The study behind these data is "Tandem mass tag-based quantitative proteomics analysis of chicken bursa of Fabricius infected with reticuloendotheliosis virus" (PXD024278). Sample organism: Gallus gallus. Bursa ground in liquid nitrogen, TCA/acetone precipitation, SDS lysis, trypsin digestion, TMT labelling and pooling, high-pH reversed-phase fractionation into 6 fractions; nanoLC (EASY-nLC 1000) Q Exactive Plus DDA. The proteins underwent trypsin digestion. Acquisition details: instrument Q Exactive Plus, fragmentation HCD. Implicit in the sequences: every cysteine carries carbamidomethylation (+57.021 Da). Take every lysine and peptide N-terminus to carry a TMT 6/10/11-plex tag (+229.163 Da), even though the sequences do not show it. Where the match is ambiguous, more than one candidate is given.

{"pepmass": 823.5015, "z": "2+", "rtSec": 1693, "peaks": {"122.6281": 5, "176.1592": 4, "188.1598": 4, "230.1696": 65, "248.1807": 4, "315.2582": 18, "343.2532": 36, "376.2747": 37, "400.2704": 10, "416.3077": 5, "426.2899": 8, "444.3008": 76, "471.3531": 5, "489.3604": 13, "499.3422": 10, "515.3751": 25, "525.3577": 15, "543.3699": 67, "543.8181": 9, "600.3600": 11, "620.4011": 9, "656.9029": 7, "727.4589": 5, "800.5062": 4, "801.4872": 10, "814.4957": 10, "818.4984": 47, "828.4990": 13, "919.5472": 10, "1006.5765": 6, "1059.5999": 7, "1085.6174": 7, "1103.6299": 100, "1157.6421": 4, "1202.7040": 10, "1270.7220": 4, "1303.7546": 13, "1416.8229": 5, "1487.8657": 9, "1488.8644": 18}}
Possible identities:
1. LTVPSTPTMLK - 99%
Mods: only the fixed ones
Molecular formula: C69[13C]8H134N14[15N]2O20S
Matched intensity: 84%
Cleavages seen: 9 of 10
Precursor neutral mass: 1644.988 Da
Fragment assignments: cleaved tag 230.1696, a1 315.2582, b1 343.2532, y1 376.2747, a2 416.3077, b2-H2O 426.2899, b2 444.3008, y2 489.3604, a3 515.3751, b3-H2O 525.3577, b3 543.3699, y3 620.4011, b5 727.4589, a6 800.5062, prec-H2O^2+ 814.4957, y5 818.4984, b6 828.4990, y6 919.5472, y7 1006.5765, y8-H2O 1085.6174, y8 1103.6299, b9 1157.6421, y9 1202.7040, b10 1270.7220, y10 1303.7546